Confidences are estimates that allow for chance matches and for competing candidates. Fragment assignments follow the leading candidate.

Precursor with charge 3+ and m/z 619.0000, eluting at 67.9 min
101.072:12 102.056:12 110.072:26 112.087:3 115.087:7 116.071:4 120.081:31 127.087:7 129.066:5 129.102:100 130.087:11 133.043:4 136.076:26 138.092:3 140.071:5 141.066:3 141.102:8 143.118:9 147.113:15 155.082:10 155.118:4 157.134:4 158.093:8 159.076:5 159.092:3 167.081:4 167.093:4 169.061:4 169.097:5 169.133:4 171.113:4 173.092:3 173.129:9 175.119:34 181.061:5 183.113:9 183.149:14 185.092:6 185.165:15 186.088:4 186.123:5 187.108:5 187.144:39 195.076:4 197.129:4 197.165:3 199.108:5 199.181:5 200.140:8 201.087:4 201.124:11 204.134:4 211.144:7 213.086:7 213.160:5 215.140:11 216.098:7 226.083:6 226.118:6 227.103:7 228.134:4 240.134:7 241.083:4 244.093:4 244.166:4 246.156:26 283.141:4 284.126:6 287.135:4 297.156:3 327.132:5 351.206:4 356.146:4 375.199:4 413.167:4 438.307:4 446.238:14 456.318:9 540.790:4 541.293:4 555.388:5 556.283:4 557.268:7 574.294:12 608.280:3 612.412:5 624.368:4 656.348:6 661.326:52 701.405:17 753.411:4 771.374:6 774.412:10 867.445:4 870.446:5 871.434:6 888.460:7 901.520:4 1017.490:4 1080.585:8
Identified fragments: 175.119: y1, 246.156: y2, 375.199: y3, 446.238: y4, 574.294: y5, 661.326: y6, 774.412: y7, 888.460: y8, 1017.490: y9, 215.140: b2, 456.318: b4, 555.388: b5, 612.412: b6, 541.293: b10++, 158.093: y1-NH3, 556.283: y5-H2O, 557.268: y5-NH3, 870.446: y8-H2O, 871.434: y8-NH3, 197.129: b2-H2O, 438.307: b4-H2O, 187.144: a2, 284.126: GPE internal, 287.135: SQA internal, 356.146: PEE internal, 413.167: GPEE internal, 101.072: immonium Q, 102.056: immonium E, 112.087: immonium R-NH3
Proposed peptide: TIKIVGPEENLSQAEAR, probability 0.99
Calculated mass: 1853.9847 Da; Cleavages seen: 13 of 16; Organism: Homo sapiens; Order not shown by the fragments: T1-I2, K3-I4, P7-E8

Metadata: Taxonomy: Homo sapiens. Sample conditions: strain: HUVEC (primary human umbilical vein endothelial cells); material: endothelial cells; extract: cytoplasmic protein fraction; treatment: untreated control; method: Q Exactive, data-dependent acquisition, label-free. The sample was digested using trypsin. The experiment used HCD for fragmentation.